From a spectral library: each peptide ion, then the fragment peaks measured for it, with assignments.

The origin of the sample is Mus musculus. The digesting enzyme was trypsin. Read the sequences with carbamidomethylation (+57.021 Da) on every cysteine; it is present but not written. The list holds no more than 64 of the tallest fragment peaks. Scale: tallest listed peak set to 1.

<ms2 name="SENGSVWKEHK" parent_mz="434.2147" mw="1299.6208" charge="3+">
<m_z>100.08 102.06 110.07 120.08 126.06 127.09 129.07 129.10 130.09 136.08 145.10 147.11 154.05 157.13 159.09 171.08 172.07 173.09 175.12 189.09 195.08 212.10 217.08 219.11 221.13 223.07 234.14 240.10 240.13 241.10 244.16 249.16 261.16 267.11 284.17 292.16 349.11 349.17 366.14 382.21 387.20 394.13 395.20 438.75 455.22 462.20 472.25 478.21 486.26 524.29 534.27 541.31 542.78 549.25 559.26 571.29 579.80 592.25 600.35 621.30 685.30 696.32 727.39 763.41</m_z>
<rel>0.17 0.18 0.22 0.58 0.22 0.11 0.39 1.00 0.26 0.52 0.32 0.40 0.20 0.28 0.12 0.21 0.24 0.20 0.22 0.63 0.11 0.20 0.21 0.18 0.12 0.11 0.29 0.26 0.08 0.10 0.08 0.10 0.10 0.10 0.13 0.10 0.18 0.09 0.12 0.09 0.12 0.10 0.09 0.12 0.13 0.12 0.90 0.15 0.09 0.23 0.11 0.10 0.13 0.51 0.09 0.12 0.13 0.09 0.20 0.12 0.19 0.57 0.21 0.25</rel>
<ann>"" "E immonium" "H immonium" "" "" "" "" "y1-H2O" "y1-NH3" "" "" "y1" "" "" "W immonium" "" "" "" "" "a2" "" "" "b2" "" "" "" "" "" "" "" "" "" "" "" "y2" "" "" "" "" "" "" "" "y3-H2O" "" "" "" "" "" "" "y4-NH3" "y9-NH3²⁺" "y4" "y9²⁺" "" "" "" "" "" "" "" "" "" "y5" ""</ann>
</ms2>
P(correct): 99%

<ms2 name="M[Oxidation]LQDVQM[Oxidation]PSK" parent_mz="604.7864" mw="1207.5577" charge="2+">
<m_z>101.07 102.06 110.07 115.09 120.08 129.10 130.09 133.04 141.10 147.11 169.13 171.15 175.12 186.12 197.13 199.14 214.12 217.13 219.12 226.12 233.13 234.15 240.13 245.13 258.14 261.13 270.18 294.15 294.18 311.17 325.19 331.20 341.18 389.18 391.23 414.24 426.27 434.69 478.23 490.27 536.26 572.79 587.32 589.27 637.31 641.36 644.34 705.36 708.34 756.39 804.37 820.38 867.42 868.37 875.41 882.45 884.44 931.42 939.41 946.45 948.45 961.47 1010.45 1071.51</m_z>
<rel>0.11 0.06 0.05 0.06 0.06 0.30 0.08 0.04 0.04 0.22 0.20 0.38 0.08 0.10 0.05 0.26 0.06 0.08 0.07 0.30 0.51 0.04 0.06 0.12 0.06 0.11 0.11 0.06 0.08 0.04 0.04 0.28 0.14 0.08 1.00 0.05 0.07 0.06 0.10 0.19 0.08 0.07 0.08 0.04 0.04 0.04 0.06 0.08 0.08 0.13 0.12 0.16 0.08 0.08 0.07 0.07 0.13 0.09 0.06 0.17 0.15 0.06 0.10 0.05</rel>
<ann>"Q immonium" "" "" "" "" "y1-H2O" "y1-NH3" "" "" "y1" "" "" "" "" "b2-CH4SO" "" "" "" "" "" "a2" "y2" "" "" "" "b2" "" "" "" "" "b3-CH4SO" "y3" "" "b3" "" "y4-CH4SO" "" "" "y4" "" "" "precursor-CH4SO²⁺" "" "y5-NH3" "" "y6-CH4SO" "" "y6" "" "y7-CH4SO" "" "y7" "" "" "" "" "y8-CH4SO" "y8-NH3" "" "" "y8" "" "" ""</ann>
</ms2>
P(correct): 99%

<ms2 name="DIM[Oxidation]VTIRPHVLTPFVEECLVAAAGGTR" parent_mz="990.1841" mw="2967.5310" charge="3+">
<m_z>104.05 136.08 175.07 175.12 201.12 217.13 229.12 245.13 270.14 288.10 303.18 306.11 325.15 343.16 357.12 375.13 376.15 390.21 393.14 416.26 446.21 456.19 461.25 464.22 474.20 503.29 532.28 540.29 557.23 574.33 575.25 589.82 593.26 603.32 644.27 646.36 687.88 696.89 702.39 757.35 775.36 788.89 815.48 818.95 845.46 944.51 968.45 975.50 981.46 1059.54 1104.54 1170.57 1188.59 1233.59 1301.67 1332.65 1370.69 1388.70 1392.76 1471.74 1489.75 1576.78 1588.82 1675.86</m_z>
<rel>0.14 0.05 0.05 0.15 0.13 0.07 0.06 0.09 0.06 0.16 0.16 0.07 0.08 0.06 0.05 0.37 0.09 0.06 0.15 0.12 0.08 0.12 0.08 0.06 0.20 0.31 0.11 0.14 0.09 0.35 0.08 0.08 0.07 0.23 0.08 0.07 0.10 0.09 0.50 0.05 0.06 0.05 0.34 0.06 0.06 0.23 0.08 0.17 0.09 0.46 0.15 0.08 0.86 0.20 0.42 0.09 0.06 0.69 0.10 0.07 1.00 0.16 0.13 0.08</rel>
<ann>"M immonium" "" "" "y1" "a2" "" "b2" "" "" "" "" "" "" "" "" "" "b3" "y4" "" "" "" "" "y5" "" "" "" "y6" "b9²⁺" "" "" "" "b10²⁺" "" "y7" "" "b11²⁺" "b12-H2O²⁺" "b12²⁺" "y8" "" "" "y15²⁺" "y9" "b14²⁺" "b7" "" "" "y10" "" "" "y11" "" "" "y12" "" "y13" "" "b26-H2O²⁺" "b12" "" "" "y15" "" ""</ann>
</ms2>
P(correct): 99%

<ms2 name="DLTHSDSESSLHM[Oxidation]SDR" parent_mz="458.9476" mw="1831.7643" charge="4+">
<m_z>101.07 102.06 110.07 120.08 129.10 130.09 131.12 136.08 141.10 147.11 156.10 157.06 167.09 171.08 173.13 175.12 183.11 195.09 197.13 201.09 201.12 202.08 217.08 225.10 225.12 229.12 239.11 242.15 244.09 246.16 299.14 331.14 359.24 377.18 393.20 414.19 431.20 442.71 449.73 474.71 488.28 489.28 501.88 508.23 514.23 524.21 530.23 540.26 541.26 559.32 560.32 597.27 628.29 651.78 661.27 674.35 675.35 683.78 692.37 715.33 779.40 785.38 786.38 803.41</m_z>
<rel>0.04 0.11 0.34 0.05 0.18 0.05 0.29 0.08 0.06 0.07 0.04 0.05 0.05 0.03 0.04 0.30 0.05 0.06 0.04 0.04 0.57 0.06 0.04 0.07 0.13 0.04 0.14 0.19 0.04 0.07 0.10 0.10 0.07 0.07 0.22 0.04 0.04 0.08 0.10 0.12 0.06 0.07 0.04 0.05 0.04 0.08 0.04 0.04 0.07 0.09 0.20 0.10 0.07 0.07 0.09 0.41 1.00 0.07 0.05 0.14 0.08 0.07 0.29 0.18</rel>
<ann>"" "E immonium" "H immonium" "" "" "" "" "" "" "" "" "" "" "" "" "y1" "" "" "" "" "a2" "" "" "" "" "b2" "" "" "" "" "y5-CH4SO²⁺" "y5²⁺" "" "y3" "" "" "y7²⁺" "y8-CH4SO²⁺" "" "y8²⁺" "" "" "y13³⁺" "" "" "y4" "y9-H2O²⁺" "" "" "" "" "y5-CH4SO" "" "y12-CH4SO²⁺" "y5" "" "" "y12²⁺" "" "" "" "" "" ""</ann>
</ms2>
P(correct): 99%

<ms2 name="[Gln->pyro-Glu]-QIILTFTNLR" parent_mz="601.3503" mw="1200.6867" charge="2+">
<m_z>110.07 120.08 129.10 136.08 142.12 155.12 158.09 159.09 175.12 183.11 187.14 197.13 199.18 200.14 203.10 213.09 215.14 216.10 221.13 225.12 227.18 228.13 231.10 249.12 271.18 277.15 288.20 310.21 322.19 326.17 328.22 338.21 367.20 385.22 402.25 423.29 423.75 451.29 503.29 511.14 520.31 534.33 548.79 552.34 632.35 633.34 650.36 707.38 714.45 733.40 734.38 745.37 751.41 761.40 827.53 846.48 860.39 864.49 942.56 958.52 959.55 973.48 974.48 977.57</m_z>
<rel>0.02 0.09 0.02 0.06 0.02 0.02 0.02 0.03 0.13 0.02 0.06 0.08 0.07 0.11 0.04 0.03 0.11 0.02 0.03 0.02 0.04 0.04 0.02 0.03 0.02 0.02 0.05 0.15 0.02 0.02 0.03 0.27 0.03 0.02 0.07 0.03 0.05 0.03 0.30 0.01 0.02 0.07 0.02 0.07 0.03 0.03 0.64 0.05 0.04 0.05 0.03 0.04 1.00 0.04 0.03 0.09 0.02 0.36 0.04 0.01 0.02 0.04 0.04 0.02</rel>
<ann>"" "F immonium" "" "" "" "" "y1-NH3" "" "y1" "" "int(LT-CO)" "a2" "int(II-CO)" "int(NL-CO)" "" "" "int(LT)" "int(TN)" "int(TF-CO)" "b2" "int(II)" "int(NL)" "" "int(TF)" "y2-NH3" "" "y2" "a3" "" "" "int(ILT)" "b3" "y6-H2O²⁺" "y3-NH3" "y3" "a4" "y7-H2O²⁺" "b4" "y4" "" "" "b5-H2O" "" "b5" "y5-H2O" "y5-NH3" "y5" "" "" "y6-H2O" "y6-NH3" "" "y6" "" "" "y7-H2O" "" "y7" "" "" "" "" "" "y8"</ann>
</ms2>
P(correct): 99%

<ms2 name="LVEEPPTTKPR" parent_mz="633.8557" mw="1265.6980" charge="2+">
<m_z>102.06 110.07 129.10 130.09 133.04 136.08 142.12 143.12 147.11 158.09 166.05 175.12 185.16 186.12 187.14 197.13 201.12 203.08 213.09 213.16 215.14 226.15 229.12 230.11 231.10 241.08 259.09 272.13 272.17 274.12 288.13 342.20 350.21 356.15 358.16 398.74 400.27 406.19 443.25 454.25 471.24 518.78 520.23 525.30 527.78 548.73 577.31 616.29 660.32 699.41 716.35 779.44 780.35 787.38 789.36 796.47 851.38 925.51 965.42 988.46 1036.53 1052.45 1054.55 1089.51</m_z>
<rel>0.03 0.06 0.12 0.03 0.05 0.06 0.03 0.04 0.06 0.03 0.03 0.24 0.55 0.03 0.08 0.03 0.03 0.03 0.03 0.38 0.04 0.07 0.05 0.03 0.03 0.05 0.11 0.04 0.07 0.04 0.03 0.14 0.11 0.03 0.03 0.93 0.03 0.03 0.03 0.08 0.05 0.07 0.10 0.05 0.07 0.04 0.05 0.19 0.03 0.23 0.06 0.04 0.05 0.04 0.03 1.00 0.04 0.16 0.04 0.08 0.05 0.06 0.40 0.03</rel>
<ann>"E immonium" "" "" "" "" "" "" "" "" "y1-NH3" "" "y1" "a2" "" "" "" "int(VE-CO)" "" "" "b2" "" "int(KP)" "int(VE)" "" "int(EE-CO)" "int(EE-H2O)" "int(EE)" "" "y2" "" "" "b3" "y6²⁺" "int(EEP)" "int(VEE)" "y7²⁺" "y3" "" "a4" "y8-H2O²⁺" "b4" "y9-H2O²⁺" "" "int(PPTTK)" "y9²⁺" "" "y10²⁺" "" "" "y6" "" "y7-NH3" "" "" "" "y7" "" "y8" "" "" "y9-H2O" "" "y9" ""</ann>
</ms2>
P(correct): 99%